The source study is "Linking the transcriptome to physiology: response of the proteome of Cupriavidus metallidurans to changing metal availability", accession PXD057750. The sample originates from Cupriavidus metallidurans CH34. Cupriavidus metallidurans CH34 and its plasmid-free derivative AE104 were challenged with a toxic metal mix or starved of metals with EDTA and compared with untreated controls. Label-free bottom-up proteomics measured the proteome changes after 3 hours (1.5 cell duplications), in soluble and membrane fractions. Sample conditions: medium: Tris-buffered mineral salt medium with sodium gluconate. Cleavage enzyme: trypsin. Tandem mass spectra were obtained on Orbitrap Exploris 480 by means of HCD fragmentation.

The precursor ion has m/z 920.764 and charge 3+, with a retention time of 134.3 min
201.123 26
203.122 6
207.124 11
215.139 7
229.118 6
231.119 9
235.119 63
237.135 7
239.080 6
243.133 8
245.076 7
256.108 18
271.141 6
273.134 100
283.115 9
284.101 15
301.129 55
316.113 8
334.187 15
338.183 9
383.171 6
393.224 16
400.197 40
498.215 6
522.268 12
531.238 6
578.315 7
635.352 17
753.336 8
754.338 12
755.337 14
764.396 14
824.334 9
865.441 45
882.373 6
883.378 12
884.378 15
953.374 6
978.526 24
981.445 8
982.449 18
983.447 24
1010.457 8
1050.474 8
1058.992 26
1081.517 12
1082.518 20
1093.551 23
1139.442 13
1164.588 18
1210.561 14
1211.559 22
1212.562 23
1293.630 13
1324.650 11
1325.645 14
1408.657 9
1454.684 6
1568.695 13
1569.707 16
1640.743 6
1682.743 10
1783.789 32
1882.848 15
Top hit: NWVMIPHVTNC(cam)DEADITELEAFR (0.99)
Modified residues: carbamidomethylation on C11; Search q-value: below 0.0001; Protein match: Acetyltransferase component of pyruvate dehydrogenase complex (aceF, Q1LP43); Observed mass: 2759.270 Da; Stretches of unproven order: N1-W2, A21-R23
Fragment annotation:
mz,ion
273.134,a2
235.119,internal PH
301.129,b2
865.441,y7
400.197,b3
1783.789,y15
201.123,internal VT
1058.992,y18++
978.526,y8
1093.551,y9
1164.588,y10
635.352,y5
393.224,y3
1569.707,y13 M+1
334.187,internal PHV
1882.848,y16
284.101,b2-NH3
764.396,y6
1293.630,y11
1568.695,y13
522.268,y4
207.124,internal PH-CO
1682.743,y14
338.183,internal HVT
1408.657,y12
283.115,b2-H2O
1050.474,y18-NH3++
316.113,internal DEA
243.133,internal EL
1010.457,y17++
245.076,internal DE
237.135,internal HV
215.139,internal IT
531.238,b4
229.118,internal DI
383.171,b3-NH3